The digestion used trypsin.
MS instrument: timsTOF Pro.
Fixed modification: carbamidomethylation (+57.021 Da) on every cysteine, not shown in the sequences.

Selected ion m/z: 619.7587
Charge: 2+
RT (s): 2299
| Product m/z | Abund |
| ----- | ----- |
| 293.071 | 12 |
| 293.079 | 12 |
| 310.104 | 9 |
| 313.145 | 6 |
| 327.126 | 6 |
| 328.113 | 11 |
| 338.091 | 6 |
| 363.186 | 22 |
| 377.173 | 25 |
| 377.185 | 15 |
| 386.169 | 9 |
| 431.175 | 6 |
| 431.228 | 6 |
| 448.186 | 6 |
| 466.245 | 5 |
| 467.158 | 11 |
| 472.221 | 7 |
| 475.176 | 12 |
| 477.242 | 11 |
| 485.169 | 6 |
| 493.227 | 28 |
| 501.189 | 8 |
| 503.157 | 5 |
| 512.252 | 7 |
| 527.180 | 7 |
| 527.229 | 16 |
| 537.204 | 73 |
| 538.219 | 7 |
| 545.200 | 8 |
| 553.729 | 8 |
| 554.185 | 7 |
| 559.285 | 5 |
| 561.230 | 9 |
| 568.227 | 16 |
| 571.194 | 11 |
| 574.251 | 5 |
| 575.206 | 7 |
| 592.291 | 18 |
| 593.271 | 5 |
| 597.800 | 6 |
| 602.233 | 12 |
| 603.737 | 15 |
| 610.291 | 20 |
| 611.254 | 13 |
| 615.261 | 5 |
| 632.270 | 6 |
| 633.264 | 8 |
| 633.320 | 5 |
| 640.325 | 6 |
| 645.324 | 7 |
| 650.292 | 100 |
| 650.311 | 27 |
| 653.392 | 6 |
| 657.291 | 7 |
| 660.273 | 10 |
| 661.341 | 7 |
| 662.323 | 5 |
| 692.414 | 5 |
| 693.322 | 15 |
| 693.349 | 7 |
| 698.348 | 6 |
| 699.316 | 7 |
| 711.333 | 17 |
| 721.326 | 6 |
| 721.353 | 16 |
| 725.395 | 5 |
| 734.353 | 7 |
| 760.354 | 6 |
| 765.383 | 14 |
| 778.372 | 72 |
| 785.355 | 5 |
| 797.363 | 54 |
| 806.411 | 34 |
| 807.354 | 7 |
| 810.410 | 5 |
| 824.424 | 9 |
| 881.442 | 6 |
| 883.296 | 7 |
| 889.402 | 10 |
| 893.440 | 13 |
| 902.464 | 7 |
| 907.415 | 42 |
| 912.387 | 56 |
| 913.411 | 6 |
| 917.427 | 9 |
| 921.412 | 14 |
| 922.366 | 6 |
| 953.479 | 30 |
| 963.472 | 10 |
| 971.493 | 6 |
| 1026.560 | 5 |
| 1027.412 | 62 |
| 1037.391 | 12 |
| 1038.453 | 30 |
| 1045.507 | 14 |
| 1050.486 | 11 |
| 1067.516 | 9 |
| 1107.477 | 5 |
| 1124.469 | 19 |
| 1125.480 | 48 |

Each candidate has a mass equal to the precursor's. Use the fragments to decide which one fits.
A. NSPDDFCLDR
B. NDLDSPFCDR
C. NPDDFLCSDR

Answer C: NPDDFLCSDR. Ion types: b and y; matched: 1 for A, 1 for B and 8 for C.

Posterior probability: 99%
Fragment matches: b3-NH3+ = 310.104 | b3+ = 327.126 | internal-PDD = 328.113 | y3+ = 377.173 | y7-NH3++ = 448.186 | y4+ = 537.204 | y9-H2O++ = 553.729 | precursor-NH3++ = 611.254 | y5-H2O+ = 632.270 | y5-NH3+ = 633.264 | y5+ = 650.292 | y6+ = 797.363 | y7+ = 912.387 | y8+ = 1027.412 | y9+ = 1124.469